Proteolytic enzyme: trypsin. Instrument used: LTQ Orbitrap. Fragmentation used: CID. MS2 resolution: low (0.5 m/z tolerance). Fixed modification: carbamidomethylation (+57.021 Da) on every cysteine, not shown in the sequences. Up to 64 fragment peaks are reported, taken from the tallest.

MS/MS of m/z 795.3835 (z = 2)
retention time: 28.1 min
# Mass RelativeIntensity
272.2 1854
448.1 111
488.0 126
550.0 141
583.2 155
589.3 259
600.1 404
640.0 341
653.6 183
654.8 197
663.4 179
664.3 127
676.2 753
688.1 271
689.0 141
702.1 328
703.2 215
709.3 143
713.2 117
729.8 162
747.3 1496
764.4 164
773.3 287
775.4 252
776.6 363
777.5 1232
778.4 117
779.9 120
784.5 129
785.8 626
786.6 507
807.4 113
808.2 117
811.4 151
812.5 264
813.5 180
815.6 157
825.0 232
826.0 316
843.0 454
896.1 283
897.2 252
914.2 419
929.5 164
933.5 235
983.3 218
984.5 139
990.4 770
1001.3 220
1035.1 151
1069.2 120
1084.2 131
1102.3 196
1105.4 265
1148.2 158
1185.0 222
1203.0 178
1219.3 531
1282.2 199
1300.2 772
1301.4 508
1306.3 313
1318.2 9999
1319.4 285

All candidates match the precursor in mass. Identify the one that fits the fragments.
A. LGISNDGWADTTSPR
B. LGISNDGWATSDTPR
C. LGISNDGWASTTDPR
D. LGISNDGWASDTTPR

Option C, LGISNDGWASTTDPR.

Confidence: confident
Matched peaks:
ion	m/z
y2	272.2
y5	589.3
b6	600.1
b7-NH3	640.0
y6	676.2
y7	747.3
b9	914.2
y8	933.5
b10-H2O	983.3
b10-H2O isotope	984.5
y9	990.4
b10	1001.3
y10	1105.4
y11	1219.3
y12	1306.3
b13	1318.2